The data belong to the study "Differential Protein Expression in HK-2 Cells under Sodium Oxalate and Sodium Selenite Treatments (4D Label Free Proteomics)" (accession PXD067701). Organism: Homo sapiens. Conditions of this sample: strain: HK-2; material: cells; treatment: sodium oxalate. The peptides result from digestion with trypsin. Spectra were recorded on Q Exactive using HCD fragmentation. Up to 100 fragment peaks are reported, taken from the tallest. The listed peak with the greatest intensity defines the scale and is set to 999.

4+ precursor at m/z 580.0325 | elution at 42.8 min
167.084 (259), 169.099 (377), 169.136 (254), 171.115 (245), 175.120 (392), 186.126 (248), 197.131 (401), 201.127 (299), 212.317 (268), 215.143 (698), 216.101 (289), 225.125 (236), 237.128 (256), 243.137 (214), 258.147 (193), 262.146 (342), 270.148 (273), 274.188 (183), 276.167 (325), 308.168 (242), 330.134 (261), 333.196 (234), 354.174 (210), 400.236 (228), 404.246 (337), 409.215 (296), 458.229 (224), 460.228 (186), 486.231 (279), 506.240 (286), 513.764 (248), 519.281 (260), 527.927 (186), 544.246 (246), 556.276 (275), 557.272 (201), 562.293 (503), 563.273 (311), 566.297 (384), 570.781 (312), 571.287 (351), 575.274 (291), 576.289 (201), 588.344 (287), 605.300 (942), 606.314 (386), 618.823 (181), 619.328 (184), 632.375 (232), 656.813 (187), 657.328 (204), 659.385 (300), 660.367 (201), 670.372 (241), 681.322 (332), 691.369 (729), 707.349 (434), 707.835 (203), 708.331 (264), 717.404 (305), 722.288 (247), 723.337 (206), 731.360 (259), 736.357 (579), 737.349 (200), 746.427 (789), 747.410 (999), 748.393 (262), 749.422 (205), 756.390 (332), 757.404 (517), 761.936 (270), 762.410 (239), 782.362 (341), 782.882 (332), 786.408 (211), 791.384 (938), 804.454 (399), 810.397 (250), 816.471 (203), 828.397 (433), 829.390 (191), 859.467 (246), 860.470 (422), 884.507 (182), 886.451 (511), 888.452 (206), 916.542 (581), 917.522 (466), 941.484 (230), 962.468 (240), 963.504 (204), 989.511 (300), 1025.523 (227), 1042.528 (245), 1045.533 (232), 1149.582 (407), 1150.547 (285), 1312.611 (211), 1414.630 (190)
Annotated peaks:
* 258.147 = y2-H2O
* 276.167 = b2
* 308.168 = y5-NH3^2
* 404.246 = y3
* 519.281 = y4
* 527.927 = y13^3
* 575.274 = y9^2
* 605.300 = b5
* 656.813 = y10^2
* 681.322 = b17^3
* 782.362 = y13-H2O^2
* 791.384 = y13^2
* 860.470 = y7
* 989.511 = y8
* 1150.547 = b10-H2O
* 1312.611 = y10
Sequence: FKDDVMPATYC[Carbamidomethyl]EIDLDKEK - 99%
Chemical formula: C101H157N23O35S2 | Calculated mass: 2316.0654 Da | Precursor mass error: +15.3 ppm | Explained intensity: 18% | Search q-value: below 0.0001 | Protein match: Transmembrane 9 superfamily member 3 (TM9SF3, Q9HD45) | Residues: 98-116 | Species: Homo sapiens | Neutral mass: 2316.101 Da